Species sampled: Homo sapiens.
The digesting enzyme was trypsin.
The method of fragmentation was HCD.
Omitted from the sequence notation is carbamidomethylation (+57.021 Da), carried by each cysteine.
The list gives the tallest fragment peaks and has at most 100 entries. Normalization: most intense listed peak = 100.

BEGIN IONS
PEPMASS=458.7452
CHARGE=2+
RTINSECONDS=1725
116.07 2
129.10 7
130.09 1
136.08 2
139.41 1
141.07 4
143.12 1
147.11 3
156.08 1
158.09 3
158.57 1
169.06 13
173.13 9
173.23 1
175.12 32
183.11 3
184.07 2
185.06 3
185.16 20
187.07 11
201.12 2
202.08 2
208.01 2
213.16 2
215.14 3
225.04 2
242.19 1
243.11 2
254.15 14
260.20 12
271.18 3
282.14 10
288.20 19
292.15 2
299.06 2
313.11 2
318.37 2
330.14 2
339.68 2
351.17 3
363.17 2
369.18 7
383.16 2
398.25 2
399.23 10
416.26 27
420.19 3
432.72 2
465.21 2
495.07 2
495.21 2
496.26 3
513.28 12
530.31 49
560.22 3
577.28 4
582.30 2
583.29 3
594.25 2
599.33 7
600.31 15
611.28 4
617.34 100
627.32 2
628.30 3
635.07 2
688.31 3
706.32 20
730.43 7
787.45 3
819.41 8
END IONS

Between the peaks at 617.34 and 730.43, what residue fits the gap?
Subtraction gives 113.09, which matches the residue mass of leucine or isoleucine (L/I) (113.08).

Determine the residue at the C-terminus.
R, arginine.

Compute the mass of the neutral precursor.
Applying (m/z − 1.00728) × 2 yields 915.476 Da.

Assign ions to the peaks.
175.12 (y_1) | 288.20 (y_2) | 416.26 (y_3) | 530.31 (y_4) | 617.34 (y_5) | 730.43 (y_6) | 787.45 (y_7) | 187.07 (b_2) | 158.09 (y_1-NH3) | 271.18 (y_2-NH3) | 398.25 (y_3-H2O) | 399.23 (y_3-NH3) | 513.28 (y_4-NH3) | 599.33 (y_5-H2O) | 600.31 (y_5-NH3) | 169.06 (b_2-H2O) | 282.14 (b_3-H2O) | 369.18 (b_4-H2O) | 611.28 (b_6-H2O) | 173.13 (int. LS-CO) | 183.11 (int. LS-H2O) | 184.07 (int. SN-H2O) | 201.12 (int. LS) | 202.08 (int. SN) | 243.11 (int. NQ)

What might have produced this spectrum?
EGLSNQLR 99%

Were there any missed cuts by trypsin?
Missed cleavages: none.

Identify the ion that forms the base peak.
The ion y_5 accounts for m/z 617.34: the last 5 residues (SNQLR), charge 1+.

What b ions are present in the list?
b2.